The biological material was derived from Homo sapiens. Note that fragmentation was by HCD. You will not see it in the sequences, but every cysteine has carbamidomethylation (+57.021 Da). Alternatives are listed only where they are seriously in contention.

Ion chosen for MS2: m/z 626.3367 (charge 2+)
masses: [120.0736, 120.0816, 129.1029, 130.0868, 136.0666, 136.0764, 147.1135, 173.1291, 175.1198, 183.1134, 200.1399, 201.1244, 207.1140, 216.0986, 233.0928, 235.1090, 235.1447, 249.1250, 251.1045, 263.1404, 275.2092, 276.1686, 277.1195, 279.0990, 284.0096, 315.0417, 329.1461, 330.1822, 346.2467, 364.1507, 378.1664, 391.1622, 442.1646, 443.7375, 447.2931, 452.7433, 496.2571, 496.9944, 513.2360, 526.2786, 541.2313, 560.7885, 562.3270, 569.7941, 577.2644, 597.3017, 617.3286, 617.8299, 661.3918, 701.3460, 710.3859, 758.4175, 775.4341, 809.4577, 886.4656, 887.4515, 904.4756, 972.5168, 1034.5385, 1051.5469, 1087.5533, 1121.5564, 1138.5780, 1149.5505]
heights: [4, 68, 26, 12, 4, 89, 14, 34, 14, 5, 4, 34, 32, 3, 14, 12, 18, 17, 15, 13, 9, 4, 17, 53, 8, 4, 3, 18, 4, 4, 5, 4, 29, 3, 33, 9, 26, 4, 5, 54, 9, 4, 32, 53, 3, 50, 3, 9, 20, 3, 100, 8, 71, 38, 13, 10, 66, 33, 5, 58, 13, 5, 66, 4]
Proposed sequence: ISFENVDTAKK
Assignment confidence: 99%
Elemental formula: C55H90N14O19
Monoisotopic mass: 1250.6507 Da
Error: +6.5 ppm
Bond coverage: 10 of 10
Organism: Homo sapiens
Observed mass: 1250.659 Da
Stretches of unproven order: none
Matched peaks:
120.0816	imm. F
129.1029	y1-H2O
130.0868	y1-NH3
147.1135	y1
173.1291	a2
183.1134	b2-H2O
200.1399	internal-AK
201.1244	b2
207.1140	internal-SF-CO
235.1090	internal-SF
249.1250	internal-FE-CO
275.2092	y2
277.1195	internal-FE
329.1461	internal-NVD
330.1822	b3-H2O
346.2467	y3
364.1507	internal-SFE
391.1622	internal-FEN
443.7375	y8-H2O 2+
447.2931	y4
452.7433	y8 2+
526.2786	y9 2+
560.7885	y10-H2O 2+
562.3270	y5
569.7941	y10 2+
617.3286	prec-H2O 2+
661.3918	y6
775.4341	y7
886.4656	y8-H2O
887.4515	y8-NH3
904.4756	y8
1051.5469	y9
1087.5533	b10-H2O
1121.5564	y10-NH3
1138.5780	y10